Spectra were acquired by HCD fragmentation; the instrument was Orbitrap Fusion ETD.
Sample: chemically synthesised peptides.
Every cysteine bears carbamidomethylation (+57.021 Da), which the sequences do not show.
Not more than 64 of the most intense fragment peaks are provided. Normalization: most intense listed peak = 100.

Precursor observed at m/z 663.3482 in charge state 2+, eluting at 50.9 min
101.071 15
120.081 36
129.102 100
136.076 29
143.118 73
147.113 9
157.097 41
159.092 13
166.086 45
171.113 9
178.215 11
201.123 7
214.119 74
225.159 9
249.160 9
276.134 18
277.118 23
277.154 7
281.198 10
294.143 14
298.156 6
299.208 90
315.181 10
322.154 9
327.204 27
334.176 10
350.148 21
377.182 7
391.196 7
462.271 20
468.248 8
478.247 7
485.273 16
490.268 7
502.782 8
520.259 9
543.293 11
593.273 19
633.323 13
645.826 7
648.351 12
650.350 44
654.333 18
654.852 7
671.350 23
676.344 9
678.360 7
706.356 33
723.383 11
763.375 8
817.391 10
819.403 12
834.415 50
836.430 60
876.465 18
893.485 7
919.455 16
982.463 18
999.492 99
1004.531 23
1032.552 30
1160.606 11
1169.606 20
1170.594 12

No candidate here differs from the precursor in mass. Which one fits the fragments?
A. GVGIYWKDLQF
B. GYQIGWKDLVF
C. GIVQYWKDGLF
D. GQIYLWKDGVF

A: GVGIYWKDLQF. Per candidate, the matched b and y ions number 13 for A, 2 for B, 3 for C and 4 for D.

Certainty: very strong, 99%
Interpreted peaks: 166.086 y1, 294.143 y2, 650.350 y5, 836.430 y6, 999.492 y7, 1169.606 y9, 157.097 b2, 214.119 b3, 327.204 b4, 490.268 b5, 676.344 b6, 1032.552 b9, 1160.606 b10, 276.134 y2-H2O, 277.118 y2-NH3, 633.323 y5-NH3, 819.403 y6-NH3, 982.463 y7-NH3, 129.102 a2, 299.208 a4, 462.271 a5, 648.351 a6, 143.118 GI-CO internal, 171.113 GI internal, 249.160 IY-CO internal, 277.154 IY internal, 315.181 WK internal, 322.154 YW-CO internal, 334.176 GIY internal, 350.148 YW internal, 478.247 YWK internal, 485.273 KDLQ internal, 520.259 GIYW internal, 543.293 WKDL internal, 593.273 YWKD internal, 101.071 imm Q, 120.081 imm F, 136.076 imm Y, 159.092 imm W, 1170.594 y9 iso1